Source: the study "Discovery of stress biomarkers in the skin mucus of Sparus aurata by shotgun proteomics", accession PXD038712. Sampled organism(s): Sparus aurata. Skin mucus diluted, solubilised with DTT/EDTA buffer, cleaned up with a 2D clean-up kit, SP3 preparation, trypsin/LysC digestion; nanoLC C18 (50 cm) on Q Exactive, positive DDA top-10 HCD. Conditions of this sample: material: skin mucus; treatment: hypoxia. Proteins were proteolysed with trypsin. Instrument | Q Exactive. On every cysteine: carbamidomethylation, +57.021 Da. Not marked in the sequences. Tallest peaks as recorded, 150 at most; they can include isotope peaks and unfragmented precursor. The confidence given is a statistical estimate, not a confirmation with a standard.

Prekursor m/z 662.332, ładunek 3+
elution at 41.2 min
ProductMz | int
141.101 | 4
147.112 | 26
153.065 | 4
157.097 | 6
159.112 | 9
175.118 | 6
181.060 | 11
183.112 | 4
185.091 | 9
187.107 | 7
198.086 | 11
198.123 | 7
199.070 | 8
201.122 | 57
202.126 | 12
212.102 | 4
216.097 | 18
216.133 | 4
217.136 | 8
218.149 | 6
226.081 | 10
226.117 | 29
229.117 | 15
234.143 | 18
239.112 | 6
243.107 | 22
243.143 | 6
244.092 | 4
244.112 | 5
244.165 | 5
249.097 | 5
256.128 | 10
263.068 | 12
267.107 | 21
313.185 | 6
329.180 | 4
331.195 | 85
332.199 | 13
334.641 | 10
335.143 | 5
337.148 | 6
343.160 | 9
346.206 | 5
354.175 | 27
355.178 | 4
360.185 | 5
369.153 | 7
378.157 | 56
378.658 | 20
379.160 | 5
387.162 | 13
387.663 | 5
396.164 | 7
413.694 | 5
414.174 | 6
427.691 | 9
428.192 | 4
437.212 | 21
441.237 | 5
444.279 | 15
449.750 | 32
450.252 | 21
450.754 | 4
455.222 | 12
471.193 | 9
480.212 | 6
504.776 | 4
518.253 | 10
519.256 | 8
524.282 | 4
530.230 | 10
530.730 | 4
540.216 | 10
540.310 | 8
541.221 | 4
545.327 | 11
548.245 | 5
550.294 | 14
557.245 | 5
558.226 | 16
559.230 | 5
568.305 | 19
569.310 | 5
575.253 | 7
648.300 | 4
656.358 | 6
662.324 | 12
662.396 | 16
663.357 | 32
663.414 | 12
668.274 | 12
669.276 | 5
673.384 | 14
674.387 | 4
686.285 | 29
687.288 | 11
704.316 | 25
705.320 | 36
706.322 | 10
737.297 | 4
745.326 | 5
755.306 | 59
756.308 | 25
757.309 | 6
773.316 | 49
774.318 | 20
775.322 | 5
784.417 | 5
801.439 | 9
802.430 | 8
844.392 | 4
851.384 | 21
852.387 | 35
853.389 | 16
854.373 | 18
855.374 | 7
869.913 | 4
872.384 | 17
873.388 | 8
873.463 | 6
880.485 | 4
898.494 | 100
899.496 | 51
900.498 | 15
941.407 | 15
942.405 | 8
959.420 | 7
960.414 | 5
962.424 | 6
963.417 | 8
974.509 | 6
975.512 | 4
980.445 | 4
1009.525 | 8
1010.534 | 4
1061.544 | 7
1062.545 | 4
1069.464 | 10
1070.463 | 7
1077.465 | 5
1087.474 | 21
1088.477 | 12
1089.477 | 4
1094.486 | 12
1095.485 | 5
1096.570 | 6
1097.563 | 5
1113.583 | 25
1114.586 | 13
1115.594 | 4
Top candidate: HEFGSQSVSQPQQTLPSK - secure
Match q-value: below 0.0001
Order taken from the database: H1-E2
Interpreted peaks:
147.112	y1+
157.097	y3-H2O++
159.112	internal SV-CO
185.091	internal PS
187.107	internal SV
198.086	internal SQ-H2O
198.123	internal QP-CO
216.097	internal SQ
216.133	y2-H2O+
226.117	internal QP
234.143	y2+
239.112	a2+
249.097	b2-H2O+
267.107	b2+
313.185	y3-H2O+
331.195	y3+
332.199	y3+ 13C
334.641	b6-H2O++
335.143	b6-H2O++ 13C
354.175	internal QPQ
355.178	internal QPQ 13C
378.157	b7-H2O++
378.658	b7-H2O++ 13C
379.160	b7-H2O++ 13C2
387.162	b7++
387.663	b7++ 13C
396.164	b3-H2O+
414.174	b3+
427.691	b8-H2O++
428.192	b8-H2O++ 13C
441.237	y8-NH3++
444.279	y4+
449.750	y8++
450.252	y8++ 13C
450.754	y8++ 13C2
455.222	internal PQQT
471.193	b4+
480.212	b9++
504.776	y9-H2O++
530.230	a5+
540.216	b5-H2O+
541.221	b5-H2O+ 13C
545.327	y5+
558.226	b5+
559.230	b5+ 13C
568.305	internal PQQTL
569.310	internal PQQTL 13C
656.358	y6-NH3+
662.324	p+++
668.274	b6-H2O+
669.276	b6-H2O+ 13C
673.384	y6+
674.387	y6+ 13C
686.285	b6+
687.288	b6+ 13C
745.326	a7+
755.306	b7-H2O+
756.308	b7-H2O+ 13C
757.309	b7-H2O+ 13C2
773.316	b7+
774.318	b7+ 13C
775.322	b7+ 13C2
784.417	y7-NH3+
801.439	y7+
844.392	a8+
854.373	b8-H2O+
855.374	b8-H2O+ 13C
872.384	b8+
873.388	b8+ 13C
880.485	y8-H2O+
898.494	y8+
899.496	y8+ 13C
900.498	y8+ 13C2
941.407	b9-H2O+
942.405	b9-H2O+ 13C
959.420	b9+
1009.525	y9-NH3+
1010.534	y9-NH3+ 13C
1069.464	b10-H2O+
1070.463	b10-H2O+ 13C
1087.474	b10+
1088.477	b10+ 13C
1089.477	b10+ 13C2
1113.583	y10+
1114.586	y10+ 13C
1115.594	y10+ 13C2